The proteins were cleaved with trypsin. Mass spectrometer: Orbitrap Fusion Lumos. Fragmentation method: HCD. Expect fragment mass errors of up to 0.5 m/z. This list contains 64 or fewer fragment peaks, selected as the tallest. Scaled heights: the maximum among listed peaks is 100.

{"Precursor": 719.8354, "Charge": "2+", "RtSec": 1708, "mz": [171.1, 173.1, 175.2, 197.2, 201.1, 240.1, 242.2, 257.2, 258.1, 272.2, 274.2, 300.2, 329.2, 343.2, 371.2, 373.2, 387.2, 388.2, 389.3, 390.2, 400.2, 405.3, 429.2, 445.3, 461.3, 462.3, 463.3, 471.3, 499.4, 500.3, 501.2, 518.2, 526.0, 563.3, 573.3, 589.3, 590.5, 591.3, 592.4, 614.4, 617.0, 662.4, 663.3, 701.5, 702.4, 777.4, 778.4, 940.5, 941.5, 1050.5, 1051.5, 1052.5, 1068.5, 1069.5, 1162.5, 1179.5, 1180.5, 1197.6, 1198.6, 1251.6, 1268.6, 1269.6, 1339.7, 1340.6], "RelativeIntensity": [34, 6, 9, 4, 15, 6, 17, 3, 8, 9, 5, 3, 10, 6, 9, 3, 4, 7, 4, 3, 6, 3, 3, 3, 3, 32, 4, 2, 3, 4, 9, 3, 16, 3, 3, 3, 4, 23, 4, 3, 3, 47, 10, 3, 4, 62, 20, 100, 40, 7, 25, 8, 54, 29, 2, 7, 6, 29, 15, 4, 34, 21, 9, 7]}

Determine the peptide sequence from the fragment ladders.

Precursor record: m/z 719.8354 | charge 2+ | neutral mass 1437.656 Da.

y ladder as read from the C-terminus, with water plus a proton (19.018) as the base:
y1 175.2: +156.2 = R
y2 274.2: +99.0 = V
y3 405.3: +131.1 = M
y4 462.3: +57.0 = G
y5 591.3: +129.0 = E
y6 662.4: +71.1 = A
y7 777.4: +115.0 = D
y8 940.5: +163.1 = Y
y9 1068.5: +128.0 = K/Q
y10 1197.6: +129.1 = E
y11 1268.6: +71.0 = A
y12 1339.7: +71.1 = A
Taking the last y ion from MH+ leaves 99.0 = V

b series, N-terminal residue first, counted from a proton (1.007):
b2 171.1: +170.1 = a gap that fits A + V, or G + L/I (order open)
b3 242.2: +71.1 = A
b4 371.2: +129.0 = E
b5 499.4: +128.2 = K/Q

Calculated mass 1437.656 Da; matched peptide VAAEQYDAEGMVR. The steps do not tell K from Q, so the letters chosen there are not shown by the ladders.

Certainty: 99%
Matched peaks:
y8 940.5
y7 777.4
y9 1068.5
y6 662.4
y8 isotope 941.5
b2 171.1
y11 1268.6
y4 462.3
y10 1197.6
y9 isotope 1069.5
y9-NH3 1051.5
y5 591.3
y11 isotope 1269.6
y7 isotope 778.4
b3 242.2
y9-H2O^2 526.0
y10 isotope 1198.6
y6 isotope 663.3
y1 175.2
b4 371.2
y12 1339.7
y9-NH3 isotope 1052.5
y10-H2O 1179.5
y3-NH3 388.2
y12 isotope 1340.6
y9-H2O 1050.5
a4 343.2
y2 274.2
y5 isotope 592.4
y4 isotope 463.3
y11-NH3 1251.6
b5 499.4
y3 405.3
y4-NH3 445.3
y5-H2O 573.3
y2-NH3 257.2
a5 471.3